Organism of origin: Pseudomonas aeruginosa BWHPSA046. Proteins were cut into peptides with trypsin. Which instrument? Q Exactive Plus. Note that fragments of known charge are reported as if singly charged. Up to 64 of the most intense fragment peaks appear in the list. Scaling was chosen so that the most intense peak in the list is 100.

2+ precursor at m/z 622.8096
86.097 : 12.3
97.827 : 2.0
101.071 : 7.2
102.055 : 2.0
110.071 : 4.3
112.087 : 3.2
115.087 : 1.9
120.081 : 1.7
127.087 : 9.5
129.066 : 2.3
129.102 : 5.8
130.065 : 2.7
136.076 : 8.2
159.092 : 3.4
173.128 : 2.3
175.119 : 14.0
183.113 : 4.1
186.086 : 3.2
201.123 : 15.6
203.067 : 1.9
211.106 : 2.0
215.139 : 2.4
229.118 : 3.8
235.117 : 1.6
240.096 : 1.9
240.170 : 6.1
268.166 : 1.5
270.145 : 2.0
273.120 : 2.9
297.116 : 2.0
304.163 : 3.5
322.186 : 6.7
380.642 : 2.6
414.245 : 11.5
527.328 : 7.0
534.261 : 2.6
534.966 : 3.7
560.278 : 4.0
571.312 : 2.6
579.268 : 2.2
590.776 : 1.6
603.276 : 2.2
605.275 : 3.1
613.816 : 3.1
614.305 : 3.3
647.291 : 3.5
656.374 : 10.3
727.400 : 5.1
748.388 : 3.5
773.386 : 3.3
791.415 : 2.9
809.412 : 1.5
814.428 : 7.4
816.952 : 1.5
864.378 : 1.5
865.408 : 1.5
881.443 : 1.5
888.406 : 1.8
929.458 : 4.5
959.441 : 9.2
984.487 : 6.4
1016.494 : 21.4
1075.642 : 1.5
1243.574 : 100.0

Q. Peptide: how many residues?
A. 12 residues.

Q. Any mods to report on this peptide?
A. No modifications to list.

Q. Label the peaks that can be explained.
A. Imm-L/I at 86.097, a1 at 102.055, Imm-R-NH3 at 112.087, y1 at 175.119, a2 at 201.123, b2-H2O at 211.106, b2 at 229.118, y4 at 414.245, y5 at 527.328, precursor-H2O++ at 613.816, precursor-NH3++ at 614.305, y6 at 656.374, y7 at 727.400, y8 at 814.428, y9 at 929.458, y10 at 1016.494

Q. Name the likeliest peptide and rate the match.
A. EVSDSAELPAAR
Confidence in the match: 0.99
Close rivals: -

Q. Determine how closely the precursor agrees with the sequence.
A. Referenced to the computed m/z of 622.8095, the error is +0.2 ppm.